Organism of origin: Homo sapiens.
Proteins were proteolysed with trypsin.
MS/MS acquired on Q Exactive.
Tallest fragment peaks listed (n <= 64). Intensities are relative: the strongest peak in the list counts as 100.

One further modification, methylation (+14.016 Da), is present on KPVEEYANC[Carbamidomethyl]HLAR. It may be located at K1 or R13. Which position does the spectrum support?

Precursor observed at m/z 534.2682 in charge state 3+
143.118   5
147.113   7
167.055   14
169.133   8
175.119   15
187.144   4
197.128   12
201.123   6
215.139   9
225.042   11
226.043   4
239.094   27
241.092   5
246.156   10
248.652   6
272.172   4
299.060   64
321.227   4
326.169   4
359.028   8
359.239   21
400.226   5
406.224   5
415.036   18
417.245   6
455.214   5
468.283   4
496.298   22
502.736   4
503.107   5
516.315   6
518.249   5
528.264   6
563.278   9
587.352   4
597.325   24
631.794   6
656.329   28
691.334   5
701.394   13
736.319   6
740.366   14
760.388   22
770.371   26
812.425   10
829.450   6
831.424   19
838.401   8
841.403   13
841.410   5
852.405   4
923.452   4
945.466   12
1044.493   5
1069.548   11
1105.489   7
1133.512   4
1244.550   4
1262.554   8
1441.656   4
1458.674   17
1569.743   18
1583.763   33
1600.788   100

The fragment evidence, b5+ at 597.325, y5+ at 656.329 and y6+ at 770.371, agrees with K1 but not with R13. The site of modification is K1; the peptide is K[Methyl]PVEEYANC[Carbamidomethyl]HLAR.

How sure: very likely, 90%
Identified fragments:
175.119 y1+
246.156 y2+
248.652 y4++
321.227 b3-H2O+
326.169 PVE internal
359.239 y3+
455.214 PVEE internal
468.283 b4+
496.298 y4+
502.736 y8++
528.264 precursor-H2O+++
597.325 b5+
656.329 y5+
760.388 b6+
770.371 y6+
831.424 b7+
841.410 y7+
945.466 b8+
1105.489 b9+
1133.512 y9+
1244.550 y10-H2O+
1262.554 y10+
1441.656 y12-NH3+
1458.674 y12+
1600.788 precursor+